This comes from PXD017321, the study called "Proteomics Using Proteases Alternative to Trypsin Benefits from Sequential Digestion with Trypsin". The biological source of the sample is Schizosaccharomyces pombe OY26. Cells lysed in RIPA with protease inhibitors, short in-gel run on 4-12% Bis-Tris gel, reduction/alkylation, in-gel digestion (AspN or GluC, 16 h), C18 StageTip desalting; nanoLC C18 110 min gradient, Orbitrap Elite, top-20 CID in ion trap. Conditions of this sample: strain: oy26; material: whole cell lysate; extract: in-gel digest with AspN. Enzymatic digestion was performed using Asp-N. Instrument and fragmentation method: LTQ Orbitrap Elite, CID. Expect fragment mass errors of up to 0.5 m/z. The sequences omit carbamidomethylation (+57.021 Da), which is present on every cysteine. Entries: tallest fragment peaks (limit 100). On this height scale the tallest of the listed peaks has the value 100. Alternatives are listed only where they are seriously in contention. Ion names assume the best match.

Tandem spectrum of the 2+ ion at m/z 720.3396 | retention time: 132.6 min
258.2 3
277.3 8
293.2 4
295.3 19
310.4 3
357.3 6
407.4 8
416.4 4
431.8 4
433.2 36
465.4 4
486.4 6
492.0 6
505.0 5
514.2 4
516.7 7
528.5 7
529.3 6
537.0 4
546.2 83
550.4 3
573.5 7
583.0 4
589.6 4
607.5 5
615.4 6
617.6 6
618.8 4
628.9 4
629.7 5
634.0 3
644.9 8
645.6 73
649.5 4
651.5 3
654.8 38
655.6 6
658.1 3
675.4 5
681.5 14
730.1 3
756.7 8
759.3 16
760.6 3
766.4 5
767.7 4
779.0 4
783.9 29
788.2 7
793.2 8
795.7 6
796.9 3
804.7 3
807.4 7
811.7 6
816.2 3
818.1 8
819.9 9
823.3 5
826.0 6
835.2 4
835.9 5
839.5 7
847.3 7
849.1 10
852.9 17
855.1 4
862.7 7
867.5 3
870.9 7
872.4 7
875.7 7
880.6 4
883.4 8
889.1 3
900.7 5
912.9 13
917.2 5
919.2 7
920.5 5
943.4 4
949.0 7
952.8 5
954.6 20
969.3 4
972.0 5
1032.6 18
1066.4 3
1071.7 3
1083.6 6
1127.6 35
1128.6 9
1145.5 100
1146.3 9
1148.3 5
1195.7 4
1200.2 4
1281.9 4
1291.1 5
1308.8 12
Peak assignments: 1145.5 [b10], 1127.6 [b10-H2O], 954.6 [y8], 295.3 [y2], 1032.6 [b9], 759.3 [b7], 681.5 [y5], 1308.8 [b11], 1146.3 [b10 13C], 277.3 [y2-H2O], 839.5 [y7], 1083.6 [y9], 486.4 [b4], 357.3 [b3]
Best candidate: DLQEDGTCLLYI, secure, 99%
Formula: C62H98N14O23S
Theoretical neutral mass: 1438.6650 Da
Precursor mass error: -0.2 ppm
Share of listed intensity explained: 28%
Bond coverage: 7 of 11
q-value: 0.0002
Protein match: 3-isopropylmalate dehydratase (leu2, O14289)
Taxon: Schizosaccharomyces pombe
Precursor neutral mass: 1438.665 Da